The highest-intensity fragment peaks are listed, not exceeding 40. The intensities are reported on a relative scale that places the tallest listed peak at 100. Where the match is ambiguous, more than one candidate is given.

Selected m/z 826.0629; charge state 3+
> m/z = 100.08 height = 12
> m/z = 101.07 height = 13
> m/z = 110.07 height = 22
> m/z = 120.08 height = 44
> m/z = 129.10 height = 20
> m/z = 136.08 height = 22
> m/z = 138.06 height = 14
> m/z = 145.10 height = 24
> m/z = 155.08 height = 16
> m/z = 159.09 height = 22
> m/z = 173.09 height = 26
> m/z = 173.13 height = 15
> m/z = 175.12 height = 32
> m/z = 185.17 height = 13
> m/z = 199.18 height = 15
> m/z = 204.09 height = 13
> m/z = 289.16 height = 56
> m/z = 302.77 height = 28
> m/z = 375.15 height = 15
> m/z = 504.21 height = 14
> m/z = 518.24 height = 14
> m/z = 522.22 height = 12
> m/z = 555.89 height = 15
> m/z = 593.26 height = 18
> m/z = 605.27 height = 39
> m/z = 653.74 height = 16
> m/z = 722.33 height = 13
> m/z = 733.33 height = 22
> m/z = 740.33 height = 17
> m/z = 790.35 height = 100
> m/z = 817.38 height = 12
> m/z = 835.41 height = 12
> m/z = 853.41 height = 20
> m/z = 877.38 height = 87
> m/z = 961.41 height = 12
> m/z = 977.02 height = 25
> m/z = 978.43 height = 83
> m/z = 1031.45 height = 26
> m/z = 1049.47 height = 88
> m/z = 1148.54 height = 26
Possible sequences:
* ATSDFAFITSSSLVATSGQSNDNR | 99%
Modified residues: none
Theoretical neutral mass: 2475.1514 Da
Precursor error: +6.3 ppm
Explained intensity: 76%
Bond coverage: 16 of 23
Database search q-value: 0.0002
Protein: Dmx-like 2 (Dmxl2, F1M3W5)
Position in protein: 2874-2897
Precursor neutral mass: 2475.167 Da
Labelled peaks: 101.07: imm Q; 120.08: imm F; 145.10: a2; 155.08: b2-18; 173.09: b2; 175.12: y1; 289.16: y2; 375.15: b4; 504.21: b5-18; 518.24: y4; 522.22: b5; 593.26: b6; 605.27: y5; 722.33: b7-18; 733.33: y6; 740.33: b7; 790.35: y7; 835.41: b8-18; 853.41: b8; 877.38: y8; 961.41: y9-17; 978.43: y9; 1031.45: y10-18; 1049.47: y10; 1148.54: y11

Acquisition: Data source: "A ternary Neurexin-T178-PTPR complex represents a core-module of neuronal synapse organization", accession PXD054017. Organisms in this study: Mus musculus and Rattus norvegicus. Proteolysis: trypsin. Spectra were acquired by HCD fragmentation.